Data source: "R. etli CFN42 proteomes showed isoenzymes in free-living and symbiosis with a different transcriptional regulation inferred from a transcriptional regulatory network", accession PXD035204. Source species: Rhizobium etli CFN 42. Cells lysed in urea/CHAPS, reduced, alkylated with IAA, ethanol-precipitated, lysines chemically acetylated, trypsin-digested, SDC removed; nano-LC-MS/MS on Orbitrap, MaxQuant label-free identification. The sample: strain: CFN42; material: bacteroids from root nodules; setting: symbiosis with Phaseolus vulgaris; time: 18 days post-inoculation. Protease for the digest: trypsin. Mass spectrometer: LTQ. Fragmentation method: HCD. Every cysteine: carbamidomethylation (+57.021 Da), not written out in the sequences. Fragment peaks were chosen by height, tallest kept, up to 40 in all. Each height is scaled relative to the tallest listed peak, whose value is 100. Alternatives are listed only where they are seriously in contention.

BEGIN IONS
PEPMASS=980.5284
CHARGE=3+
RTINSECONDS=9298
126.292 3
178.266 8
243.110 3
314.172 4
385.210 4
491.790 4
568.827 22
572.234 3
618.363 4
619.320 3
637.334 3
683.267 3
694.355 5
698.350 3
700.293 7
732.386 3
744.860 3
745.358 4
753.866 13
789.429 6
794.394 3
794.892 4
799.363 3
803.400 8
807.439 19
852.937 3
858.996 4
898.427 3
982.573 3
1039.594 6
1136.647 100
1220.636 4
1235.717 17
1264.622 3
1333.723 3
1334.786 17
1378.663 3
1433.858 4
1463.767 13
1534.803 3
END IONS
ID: EALHSVGLPSDSANQVVVPGPQLEQVLR
Estimated probability: 0.90
Modified residues: none
Calculated mass: 2938.5512 Da
Precursor error: +4.1 ppm
Matched intensity: 81%
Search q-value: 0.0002
Organism: Rhizobium etli
Measured neutral mass: 2938.563 Da
Order not shown by the fragments: E1-L3, H4-V6, P9-A13, P21-R28
Peaks accounted for:
- 243.110: internal-NQ
- 314.172: b3
- 491.790: y8++
- 568.827: y10++
- 572.234: internal-PSDSAN
- 618.363: y11++
- 619.320: b6-H2O
- 637.334: b6
- 694.355: b7
- 744.860: b15-H2O++
- 745.358: b15-NH3++
- 753.866: b15++
- 789.429: b8-H2O
- 794.394: b16-H2O++
- 794.892: b16-NH3++
- 803.400: b16++
- 807.439: b8
- 852.937: b17++
- 982.573: y8
- 1039.594: y9
- 1136.647: y10
- 1235.717: y11
- 1264.622: b13
- 1334.786: y12
- 1378.663: b14
- 1433.858: y13